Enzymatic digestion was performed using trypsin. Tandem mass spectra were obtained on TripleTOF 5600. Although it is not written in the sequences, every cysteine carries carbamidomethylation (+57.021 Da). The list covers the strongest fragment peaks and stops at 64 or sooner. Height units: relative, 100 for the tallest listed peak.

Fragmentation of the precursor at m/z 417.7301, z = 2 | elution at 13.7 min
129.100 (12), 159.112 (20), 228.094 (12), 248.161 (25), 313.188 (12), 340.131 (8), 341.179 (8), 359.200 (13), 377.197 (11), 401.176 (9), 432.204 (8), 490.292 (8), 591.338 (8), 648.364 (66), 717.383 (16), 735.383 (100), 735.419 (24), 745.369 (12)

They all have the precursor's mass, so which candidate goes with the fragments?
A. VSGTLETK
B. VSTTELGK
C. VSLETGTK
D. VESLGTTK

A; VSGTLETK.

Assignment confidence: 0.99
Labelled peaks: 159.112 = a2; 248.161 = y2; 377.197 = y3; 490.292 = y4; 591.338 = y5; 648.364 = y6; 717.383 = y7-H2O; 735.383 = y7